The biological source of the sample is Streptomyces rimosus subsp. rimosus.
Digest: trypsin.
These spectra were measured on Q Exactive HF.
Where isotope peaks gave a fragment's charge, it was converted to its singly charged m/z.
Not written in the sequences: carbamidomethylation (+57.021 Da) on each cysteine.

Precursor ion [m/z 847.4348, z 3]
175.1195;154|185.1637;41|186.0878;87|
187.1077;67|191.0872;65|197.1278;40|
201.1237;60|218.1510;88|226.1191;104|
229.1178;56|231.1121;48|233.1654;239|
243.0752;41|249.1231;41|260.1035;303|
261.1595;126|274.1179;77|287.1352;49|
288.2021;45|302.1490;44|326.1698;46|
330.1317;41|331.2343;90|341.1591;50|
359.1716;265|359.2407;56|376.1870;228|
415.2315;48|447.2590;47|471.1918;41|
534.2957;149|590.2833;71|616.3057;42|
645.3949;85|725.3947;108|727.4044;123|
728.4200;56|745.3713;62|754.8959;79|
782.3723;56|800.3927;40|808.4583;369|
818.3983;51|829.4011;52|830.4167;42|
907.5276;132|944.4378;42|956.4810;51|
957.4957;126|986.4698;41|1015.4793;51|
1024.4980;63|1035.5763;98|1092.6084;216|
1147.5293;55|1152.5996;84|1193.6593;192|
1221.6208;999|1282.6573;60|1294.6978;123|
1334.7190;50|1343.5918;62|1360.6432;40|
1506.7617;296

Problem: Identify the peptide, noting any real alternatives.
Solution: FLDVDLDGSANVTTGQVYNTVIAK (confident)

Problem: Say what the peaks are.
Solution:
201.1237 → y2-17
218.1510 → y2
233.1654 → a2
261.1595 → b2
287.1352 → int. TGQ
330.1317 → int. DVD
331.2343 → y3
376.1870 → b3
590.2833 → b5
645.3949 → y6
800.3927 → b7-18
808.4583 → y7
818.3983 → b7
907.5276 → y8
944.4378 → b9-18
1015.4793 → b10-18
1035.5763 → y9
1092.6084 → y10
1147.5293 → b11
1193.6593 → y11
1294.6978 → y12